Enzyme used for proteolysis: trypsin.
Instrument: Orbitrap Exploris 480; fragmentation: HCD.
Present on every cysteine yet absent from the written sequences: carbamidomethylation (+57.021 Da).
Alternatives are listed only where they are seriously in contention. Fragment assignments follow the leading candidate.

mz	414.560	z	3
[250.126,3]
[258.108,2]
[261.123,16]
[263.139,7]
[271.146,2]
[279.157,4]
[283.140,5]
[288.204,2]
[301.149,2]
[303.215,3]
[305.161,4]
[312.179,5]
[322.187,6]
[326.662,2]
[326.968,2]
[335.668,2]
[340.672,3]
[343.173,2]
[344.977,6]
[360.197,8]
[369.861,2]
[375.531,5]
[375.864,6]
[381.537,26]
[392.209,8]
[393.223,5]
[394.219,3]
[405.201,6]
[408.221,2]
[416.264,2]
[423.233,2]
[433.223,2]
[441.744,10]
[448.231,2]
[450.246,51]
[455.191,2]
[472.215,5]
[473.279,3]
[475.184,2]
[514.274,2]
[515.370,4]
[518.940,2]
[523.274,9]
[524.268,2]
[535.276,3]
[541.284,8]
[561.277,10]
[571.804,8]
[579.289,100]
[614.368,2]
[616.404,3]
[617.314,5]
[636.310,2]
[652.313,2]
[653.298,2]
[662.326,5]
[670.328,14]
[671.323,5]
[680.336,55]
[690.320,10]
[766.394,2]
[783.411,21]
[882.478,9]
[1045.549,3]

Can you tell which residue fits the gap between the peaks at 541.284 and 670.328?
Between the peaks lies a gap of 129.044, matching glutamate (E), for which the residue mass is 129.043.

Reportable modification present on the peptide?
No, none to report.

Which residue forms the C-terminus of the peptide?
R, that is, arginine.

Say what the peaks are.
y2 312.179, y4 541.284, y4^2+ 271.146, y5 670.328, y5^2+ 335.668, y6 783.411, y6^2+ 392.209, y7 882.478, y7^2+ 441.744, y8 1045.549, y8^2+ 523.274, y9^2+ 571.804, y9^3+ 381.537, b3 360.197, y5-H2O 652.313, y5-NH3 653.298, y5-H2O^2+ 326.662, y6-NH3 766.394, y8-H2O^2+ 514.274, int. PYVI 473.279

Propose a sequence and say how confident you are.
VPYVIEQTHR
Estimated probability: 99%
Other candidates: -